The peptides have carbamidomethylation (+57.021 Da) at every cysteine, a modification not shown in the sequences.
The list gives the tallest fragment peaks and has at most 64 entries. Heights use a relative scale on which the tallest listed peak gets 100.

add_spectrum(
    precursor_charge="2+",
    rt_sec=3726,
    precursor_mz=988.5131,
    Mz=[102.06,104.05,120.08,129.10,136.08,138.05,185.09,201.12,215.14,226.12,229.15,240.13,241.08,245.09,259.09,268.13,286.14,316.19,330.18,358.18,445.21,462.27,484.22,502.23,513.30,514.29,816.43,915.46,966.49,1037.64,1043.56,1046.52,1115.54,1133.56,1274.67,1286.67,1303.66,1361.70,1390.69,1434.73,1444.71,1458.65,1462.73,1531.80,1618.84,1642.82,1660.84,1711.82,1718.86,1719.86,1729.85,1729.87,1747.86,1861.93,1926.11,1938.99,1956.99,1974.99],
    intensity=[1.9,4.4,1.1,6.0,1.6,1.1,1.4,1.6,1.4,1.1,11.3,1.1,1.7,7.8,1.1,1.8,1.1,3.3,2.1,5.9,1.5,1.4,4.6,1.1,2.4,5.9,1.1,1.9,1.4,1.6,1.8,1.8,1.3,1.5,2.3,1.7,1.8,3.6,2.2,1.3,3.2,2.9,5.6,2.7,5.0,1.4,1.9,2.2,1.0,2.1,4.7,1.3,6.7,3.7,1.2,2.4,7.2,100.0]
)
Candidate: (ac)-AMISGLSGRKSSTGSPTSPI
Confidence in the match: 0.99
Modified residues: acetylation on the N-terminus | Precursor error: +3.6 ppm | Matched intensity: 37% | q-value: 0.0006 | Residues the ladder does not order: A1-M2, G8-R9, S11-S15, P16-T17, P19-I20
Peak identities:
y2 229.15
b2 245.09
b18 1747.86
b3 358.18
y5 514.29
b15 1462.73
y17 1618.84
b18-H2O 1729.85
b5-H2O 484.22
M immonium 104.05
y14 1361.70
y3 316.19
b15-H2O 1444.71
y16 1531.80
y13 1274.67
a18 1719.86
a3 330.18
b9 915.46
b17 1660.84
internal-SPT-H2O 268.13
b10 1043.56
b4 445.21
b17-H2O 1642.82
a15 1434.73
internal-SPT 286.14
b5 502.23

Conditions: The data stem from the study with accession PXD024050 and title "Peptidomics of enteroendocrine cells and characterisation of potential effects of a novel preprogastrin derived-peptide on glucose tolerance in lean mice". The sample was prepared from Mus musculus. The samples were not digested with a protease. Note that the instrument was Q Exactive.